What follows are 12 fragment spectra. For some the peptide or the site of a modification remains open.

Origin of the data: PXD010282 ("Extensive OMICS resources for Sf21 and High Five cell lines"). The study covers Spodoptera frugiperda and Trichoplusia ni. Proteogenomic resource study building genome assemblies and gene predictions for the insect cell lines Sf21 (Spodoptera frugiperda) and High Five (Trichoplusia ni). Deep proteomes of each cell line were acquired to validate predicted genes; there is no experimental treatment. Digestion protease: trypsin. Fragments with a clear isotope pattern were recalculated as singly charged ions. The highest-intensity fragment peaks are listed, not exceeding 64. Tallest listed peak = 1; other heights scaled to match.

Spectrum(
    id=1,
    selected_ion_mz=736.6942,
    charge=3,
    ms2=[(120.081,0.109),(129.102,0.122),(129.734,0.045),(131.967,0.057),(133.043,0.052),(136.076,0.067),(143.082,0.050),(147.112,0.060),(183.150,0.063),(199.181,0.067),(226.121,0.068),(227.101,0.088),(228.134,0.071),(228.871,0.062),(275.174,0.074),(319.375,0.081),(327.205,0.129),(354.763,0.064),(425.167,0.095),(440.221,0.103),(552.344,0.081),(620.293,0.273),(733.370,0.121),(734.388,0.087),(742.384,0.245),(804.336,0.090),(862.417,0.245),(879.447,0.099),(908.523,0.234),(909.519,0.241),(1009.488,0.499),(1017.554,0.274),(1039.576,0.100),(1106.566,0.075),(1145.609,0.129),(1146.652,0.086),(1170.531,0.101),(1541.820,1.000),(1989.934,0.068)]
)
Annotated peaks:
y1+ +K	147.112
y2+ +Q	275.174
y5+ +SEE	620.293
y6+ +L	733.370
y7+ +E	862.417
y8+ +F	1009.488
b2+ +AA	143.082
b6+	552.344
b10+	908.523
b11+ +M	1039.576
y1-H2O+	129.102
immonium F	120.081
immonium C(cam)	133.043
b10+ isotope	909.519
First choice: AAAKPLPTTGMC[Carbamidomethyl]FELSEEQK (0.99)
Chemical formula: C95H154N24O32S2
Calculated monoisotopic mass: 2207.0602 Da
Matched intensity: 41%
Bond coverage: 10 of 19
Termini: one end was not made by the enzyme

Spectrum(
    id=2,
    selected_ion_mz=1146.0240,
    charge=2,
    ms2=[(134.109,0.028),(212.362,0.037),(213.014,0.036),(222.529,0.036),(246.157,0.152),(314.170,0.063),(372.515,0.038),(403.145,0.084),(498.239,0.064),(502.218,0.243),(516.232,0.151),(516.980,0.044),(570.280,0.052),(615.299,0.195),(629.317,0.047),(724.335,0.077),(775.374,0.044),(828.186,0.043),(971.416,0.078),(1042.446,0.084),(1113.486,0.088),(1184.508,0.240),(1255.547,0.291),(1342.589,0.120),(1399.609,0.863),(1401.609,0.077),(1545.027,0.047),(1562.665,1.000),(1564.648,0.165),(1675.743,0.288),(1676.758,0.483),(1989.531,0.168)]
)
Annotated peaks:
y2+ +AR	246.157
y4+ +HD	498.239
y6+ +PE	724.335
y8+ +SC[Carbamidomethyl]	971.416
y9+ +A	1042.446
y10+ +A	1113.486
y11+ +A	1184.508
y12+ +A	1255.547
y13+ +S	1342.589
y14+ +G	1399.609
y15+ +Y	1562.665
y16+ +I	1675.743
b5+	502.218
b6+ +I	615.299
internal-AEI	314.170
internal-SDAE	403.145
y16+ isotope	1676.758
First choice: VSDAEIIYGSAAAASC[Carbamidomethyl]PEHDAR via the M+1 peak (0.99)
Chemical formula: C95H148N28O36S
Calculated monoisotopic mass: 2289.0332 Da
Matched intensity: 81%
Bond coverage: 13 of 21

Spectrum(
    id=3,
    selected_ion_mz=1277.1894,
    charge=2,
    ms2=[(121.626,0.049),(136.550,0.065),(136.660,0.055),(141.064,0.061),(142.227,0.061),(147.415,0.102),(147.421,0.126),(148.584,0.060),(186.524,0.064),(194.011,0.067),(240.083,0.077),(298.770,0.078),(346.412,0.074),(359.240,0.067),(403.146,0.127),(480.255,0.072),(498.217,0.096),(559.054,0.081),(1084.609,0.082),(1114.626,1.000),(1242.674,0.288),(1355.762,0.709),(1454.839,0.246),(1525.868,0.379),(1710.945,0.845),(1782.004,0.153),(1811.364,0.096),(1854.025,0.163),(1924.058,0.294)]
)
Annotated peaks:
y12+	1114.626
y13+ +Q	1242.674
y14+ +I	1355.762
y15+ +V	1454.839
y16+ +A	1525.868
y19+ +GGA	1710.945
y20+ +A	1782.004
y22+ +AA	1924.058
b4+	403.146
b5-H2O+	498.217
First choice: ESDAIIAAAGGAAVIQPALLTGSSGVGR via the M+1 peak (0.90)
Chemical formula: C109H186N32O38
Calculated monoisotopic mass: 2551.3606 Da
Matched intensity: 73%
Bond coverage: 9 of 27

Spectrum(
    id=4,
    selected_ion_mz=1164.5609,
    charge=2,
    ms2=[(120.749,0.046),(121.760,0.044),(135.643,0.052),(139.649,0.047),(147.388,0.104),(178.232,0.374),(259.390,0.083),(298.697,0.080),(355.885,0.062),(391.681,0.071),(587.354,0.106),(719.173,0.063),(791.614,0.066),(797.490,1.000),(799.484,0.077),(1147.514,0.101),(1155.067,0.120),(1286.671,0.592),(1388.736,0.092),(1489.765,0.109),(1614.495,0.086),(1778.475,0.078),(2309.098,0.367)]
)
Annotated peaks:
y5+	587.354
y7+ +PI	797.490
y11+	1286.671
parent-NH3++	1155.067
First choice: QWEEQHTTPNYDPIPTLTR via the M+2 peak (0.60)

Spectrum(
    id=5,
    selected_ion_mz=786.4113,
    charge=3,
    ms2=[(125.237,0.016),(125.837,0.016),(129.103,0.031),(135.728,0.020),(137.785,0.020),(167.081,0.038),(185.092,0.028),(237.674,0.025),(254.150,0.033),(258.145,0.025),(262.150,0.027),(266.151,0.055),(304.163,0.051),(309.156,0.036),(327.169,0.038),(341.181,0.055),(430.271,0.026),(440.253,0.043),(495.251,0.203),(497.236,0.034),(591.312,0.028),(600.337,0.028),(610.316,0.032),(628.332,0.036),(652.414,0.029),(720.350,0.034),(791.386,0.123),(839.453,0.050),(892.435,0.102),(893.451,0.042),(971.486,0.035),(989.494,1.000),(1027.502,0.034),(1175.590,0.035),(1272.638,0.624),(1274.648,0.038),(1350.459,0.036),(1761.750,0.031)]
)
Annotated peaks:
y2+ +SR	262.150
y5+ +SIE	591.312
y6+ +E	720.350
y7+ +A	791.386
y8+ +T	892.435
y9+ +P	989.494
y9++	495.251
y11+ +SV	1175.590
y12+ +P	1272.638
b3+ +GVT	258.145
y9-H2O+	971.486
y18-NH3++	893.451
b4-H2O+	327.169
b5-H2O+	440.253
a2+	129.103
internal-PS-H2O	167.081
internal-PS	185.092
internal-PGV	254.150
internal-PGVS	341.181
First choice: GVTSLPGVSSSIPSVPTAESIESR (0.90)
Chemical formula: C100H169N27O38
Calculated monoisotopic mass: 2356.2122 Da
Matched intensity: 81%
Bond coverage: 9 of 23

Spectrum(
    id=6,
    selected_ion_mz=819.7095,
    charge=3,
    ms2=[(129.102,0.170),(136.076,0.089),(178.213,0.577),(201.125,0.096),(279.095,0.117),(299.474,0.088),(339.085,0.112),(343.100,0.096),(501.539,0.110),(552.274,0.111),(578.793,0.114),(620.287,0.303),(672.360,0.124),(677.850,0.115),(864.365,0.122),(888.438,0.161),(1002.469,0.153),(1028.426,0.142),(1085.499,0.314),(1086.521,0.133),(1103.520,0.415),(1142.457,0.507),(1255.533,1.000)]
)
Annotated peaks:
y6+	620.287
y8+ +N[Deamidated]E	864.365
y10+ +DY	1142.457
y11+ +L	1255.533
b6+	672.360
b8+ +SE	888.438
b9+ +N	1002.469
b10+ +T	1103.520
b10++	552.274
y1-H2O+	129.102
b10-H2O+	1085.499
b10-NH3+	1086.521
internal-SI	201.125
immonium Y	136.076
First choice: KLDSIDSENTVLDYN[Deamidated]EGDDVSK (0.85)
Chemical formula: C102H161N25O45
Calculated monoisotopic mass: 2456.1078 Da
Matched intensity: 72%
Bond coverage: 8 of 21

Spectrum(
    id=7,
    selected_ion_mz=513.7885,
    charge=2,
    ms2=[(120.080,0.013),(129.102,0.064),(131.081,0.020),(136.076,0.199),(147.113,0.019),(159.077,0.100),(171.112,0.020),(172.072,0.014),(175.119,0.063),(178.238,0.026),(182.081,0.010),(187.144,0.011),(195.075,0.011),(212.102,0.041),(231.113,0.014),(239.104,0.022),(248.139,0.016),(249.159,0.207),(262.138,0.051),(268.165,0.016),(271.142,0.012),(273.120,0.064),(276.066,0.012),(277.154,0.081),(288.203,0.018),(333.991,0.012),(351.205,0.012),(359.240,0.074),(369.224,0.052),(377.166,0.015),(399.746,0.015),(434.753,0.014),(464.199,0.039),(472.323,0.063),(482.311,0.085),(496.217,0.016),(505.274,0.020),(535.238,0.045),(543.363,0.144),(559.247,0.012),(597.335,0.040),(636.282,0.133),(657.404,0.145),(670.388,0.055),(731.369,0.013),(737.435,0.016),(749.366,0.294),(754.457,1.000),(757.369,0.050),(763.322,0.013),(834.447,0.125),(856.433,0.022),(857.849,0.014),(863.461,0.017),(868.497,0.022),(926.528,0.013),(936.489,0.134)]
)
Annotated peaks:
y1+ +R	175.119
y2+ +L	288.203
y3+ +A	359.240
y4+ +L	472.323
y5+ +A	543.363
y6+ +N	657.404
y7+ +P	754.457
y8+ +N	868.497
y8++	434.753
b2+ +TG	159.077
b3+ +N	273.120
y7-NH3+	737.435
b9-H2O+	834.447
a2+	131.081
parent-NH3++	505.274
internal-GN	172.072
internal-NP	212.102
First choice: TGNPNALALR (0.99)
Chemical formula: C43H75N15O14
Calculated monoisotopic mass: 1025.5618 Da
Matched intensity: 51%
Bond coverage: 8 of 9
Termini: one end was not made by the enzyme

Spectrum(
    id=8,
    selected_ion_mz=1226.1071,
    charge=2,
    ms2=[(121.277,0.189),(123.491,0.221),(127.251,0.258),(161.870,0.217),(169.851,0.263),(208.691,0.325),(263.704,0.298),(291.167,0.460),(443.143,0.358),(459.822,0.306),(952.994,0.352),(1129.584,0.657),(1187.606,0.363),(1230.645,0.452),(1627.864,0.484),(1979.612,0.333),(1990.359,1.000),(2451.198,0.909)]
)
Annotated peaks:
y3+ +SGK	291.167
y11+	1129.584
y12+ +T	1230.645
y15+ +FHL	1627.864
First choice: MQEGTYIFHLTPQQATEIASGK via the M+1 peak (0.60)

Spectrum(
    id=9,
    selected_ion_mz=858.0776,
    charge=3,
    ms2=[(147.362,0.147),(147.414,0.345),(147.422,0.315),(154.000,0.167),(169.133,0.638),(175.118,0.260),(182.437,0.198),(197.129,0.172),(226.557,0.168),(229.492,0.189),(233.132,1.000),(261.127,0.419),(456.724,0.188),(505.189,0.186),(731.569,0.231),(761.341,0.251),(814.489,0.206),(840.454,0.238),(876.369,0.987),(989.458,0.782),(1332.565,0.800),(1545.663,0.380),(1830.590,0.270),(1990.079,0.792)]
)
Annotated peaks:
y1+ +R	175.118
y6+	761.341
y7+ +D	876.369
y8+ +L	989.458
y11+ +NND	1332.565
y13+ +NV	1545.663
b2+ +M[Oxidation]L	261.127
b2-CH4SO+	197.129
a2+	233.132
First choice: M[Oxidation]LTSGVVHAINVNNDLDEENVDR via the M+2 peak (0.90)
Chemical formula: C105H172N32O41S
Calculated monoisotopic mass: 2569.2078 Da
Matched intensity: 54%
Bond coverage: 7 of 22

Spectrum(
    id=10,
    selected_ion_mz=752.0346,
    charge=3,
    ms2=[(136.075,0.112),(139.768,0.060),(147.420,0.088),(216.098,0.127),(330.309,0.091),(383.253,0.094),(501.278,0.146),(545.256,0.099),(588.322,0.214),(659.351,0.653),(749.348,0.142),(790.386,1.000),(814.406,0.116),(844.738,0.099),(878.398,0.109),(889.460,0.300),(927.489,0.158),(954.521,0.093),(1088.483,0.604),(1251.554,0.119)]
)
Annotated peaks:
y4+	501.278
y6+ +AS	659.351
y7+ +M	790.386
y8+ +V	889.460
b9+	1088.483
b10+ +Y	1251.554
immonium Y	136.075
First choice: RKLETDDDDYLVMASPTQR via the M+1 peak (0.90)
Chemical formula: C94H153N27O35S
Calculated monoisotopic mass: 2252.0743 Da
Matched intensity: 66%
Bond coverage: 6 of 18

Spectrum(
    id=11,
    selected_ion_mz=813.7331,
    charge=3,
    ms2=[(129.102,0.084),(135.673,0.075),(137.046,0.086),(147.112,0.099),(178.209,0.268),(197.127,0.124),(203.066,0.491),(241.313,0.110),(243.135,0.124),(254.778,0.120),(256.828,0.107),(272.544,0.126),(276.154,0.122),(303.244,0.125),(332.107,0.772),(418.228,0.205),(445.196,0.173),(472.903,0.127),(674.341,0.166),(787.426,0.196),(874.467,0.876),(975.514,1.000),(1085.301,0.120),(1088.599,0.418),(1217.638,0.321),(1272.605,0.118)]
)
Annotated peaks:
y1+ +K	147.112
y2+ +E	276.154
y4+ +AA	418.228
y6+ +QQ	674.341
y7+ +L	787.426
y8+ +S	874.467
y9+ +T	975.514
y10+ +L	1088.599
y11+ +E	1217.638
b2+ +SD	203.066
b3+ +E	332.107
b4+ +L	445.196
y1-H2O+	129.102
internal-EL	243.135
First choice: SDELQLSQM[Oxidation]TAELTSLQQAAEK via the M+2 peak (0.99)
Chemical formula: C100H169N27O41S
Calculated monoisotopic mass: 2436.1690 Da
Matched intensity: 77%
Bond coverage: 12 of 21

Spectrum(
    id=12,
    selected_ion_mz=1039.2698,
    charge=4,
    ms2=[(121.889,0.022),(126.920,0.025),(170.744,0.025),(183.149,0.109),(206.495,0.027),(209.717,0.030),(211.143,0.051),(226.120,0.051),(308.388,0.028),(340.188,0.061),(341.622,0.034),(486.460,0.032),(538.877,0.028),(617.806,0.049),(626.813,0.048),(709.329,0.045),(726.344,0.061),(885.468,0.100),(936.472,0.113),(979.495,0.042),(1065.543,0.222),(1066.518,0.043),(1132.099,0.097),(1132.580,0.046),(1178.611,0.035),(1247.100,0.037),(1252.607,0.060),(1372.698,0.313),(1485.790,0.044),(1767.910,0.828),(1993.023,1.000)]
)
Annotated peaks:
y9+	1065.543
y10+ +I	1178.611
y12+ +GH	1372.698
y13+ +I	1485.790
y16+ +PAN	1767.910
y18+ +PQ	1993.023
y21++ +GNV	1132.099
b2+ +LP	211.143
b7+	726.344
b9+ +PI	936.472
b12+ +TNT	1252.607
a2+	183.149
internal-PQ	226.120
internal-PIE	340.188
First choice: LPTNDNAPITNTPIEANNGNVPQPANIGHISANFIQTER via the M+1 peak (0.65); alternatively LPTNDNAPITNTPIEANN[Deamidated]GNVPQPANIGHISANFIQTER (0.15)
Either deamidation, or the instrument picked a heavier isotope.